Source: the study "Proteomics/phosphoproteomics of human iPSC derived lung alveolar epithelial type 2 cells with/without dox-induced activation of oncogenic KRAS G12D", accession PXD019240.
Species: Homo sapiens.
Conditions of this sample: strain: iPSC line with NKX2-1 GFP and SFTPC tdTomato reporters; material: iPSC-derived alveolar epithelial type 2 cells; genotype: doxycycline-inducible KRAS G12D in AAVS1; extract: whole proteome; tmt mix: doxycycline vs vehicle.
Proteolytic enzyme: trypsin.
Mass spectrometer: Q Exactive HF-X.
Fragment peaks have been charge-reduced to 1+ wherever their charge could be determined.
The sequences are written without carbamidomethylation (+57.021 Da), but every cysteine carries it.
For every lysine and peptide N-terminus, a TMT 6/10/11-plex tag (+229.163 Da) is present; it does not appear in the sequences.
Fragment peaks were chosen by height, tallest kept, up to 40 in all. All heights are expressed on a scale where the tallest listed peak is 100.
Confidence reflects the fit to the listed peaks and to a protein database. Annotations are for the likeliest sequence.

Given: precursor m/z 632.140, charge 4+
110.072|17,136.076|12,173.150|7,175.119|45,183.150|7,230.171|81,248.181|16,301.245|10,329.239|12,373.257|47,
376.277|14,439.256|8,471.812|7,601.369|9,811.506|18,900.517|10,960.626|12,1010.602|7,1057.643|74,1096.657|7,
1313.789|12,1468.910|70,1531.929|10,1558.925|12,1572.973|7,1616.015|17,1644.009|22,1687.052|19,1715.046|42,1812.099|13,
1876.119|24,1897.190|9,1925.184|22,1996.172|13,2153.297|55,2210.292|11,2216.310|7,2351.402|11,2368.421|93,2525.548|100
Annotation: 175.119 = y1; 373.257 = y3; 601.369 = y5; 811.506 = y7; 1010.602 = y10; 1468.910 = y12; 329.239 = b1; 471.812 = b5^2; 1057.643 = b6; 1572.973 = b9; 1644.009 = b10; 1715.046 = b11; 1812.099 = b12; 1925.184 = b13; 2153.297 = b15; 301.245 = a1; 1616.015 = a10; 1687.052 = a11; 1897.190 = a13; 2525.548 = prec; 439.256 = internal PIID; 230.171 = whole tag
Peptide call: VNAAKN[Deamidated]KTGAAPIIDVVR 95%
Modifications: deamidation on N6 | Elemental formula: C104[13C]12H200N27[15N]3O31 | Theoretical neutral mass: 2524.5309 Da | Bond coverage: 11 of 17 | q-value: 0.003 | Source protein: Large ribosomal subunit protein uL15 (RPL27A, P46776) | Species: Homo sapiens | Precursor neutral mass: 2524.531 Da